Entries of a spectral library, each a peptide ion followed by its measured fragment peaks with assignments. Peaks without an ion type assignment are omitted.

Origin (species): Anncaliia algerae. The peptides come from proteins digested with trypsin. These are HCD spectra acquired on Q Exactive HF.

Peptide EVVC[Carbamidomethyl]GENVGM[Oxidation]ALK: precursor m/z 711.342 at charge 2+
102.055 60 a1
129.102 202 y1-H2O
130.086 96 y1-NH3
133.043 253 immonium C(cam)
147.113 214 y1
201.123 987 a2
211.108 215 b2-H2O
218.060 72 internal C[Carbamidomethyl]G
229.118 999 b2
232.110 81 internal VC[Carbamidomethyl]-CO
260.106 175 internal VC[Carbamidomethyl]
260.195 95 y2
276.100 43 internal GM[Oxidation]A
310.176 190 b3-H2O
328.187 135 b3
331.234 106 y3
347.101 165 internal C[Carbamidomethyl]GE
418.175 34 internal NVGM[Oxidation]
446.169 45 internal VC[Carbamidomethyl]GE
471.290 203 y5-CH4SO
478.267 42 y4
515.752 77 y10-CH4SO++
535.290 441 y5
538.744 74 y10-H2O++
539.235 36 y10-NH3++
547.754 177 y10++
570.360 50 y6-CH4SO
634.359 75 y6
684.405 95 y7-CH4SO
748.396 165 y7
870.469 339 y9-CH4SO
934.468 452 y9
1030.497 344 y10-CH4SO
1094.497 356 y10
1129.564 105 y11-CH4SO
1193.564 120 y11
Confidence: very strong, 99%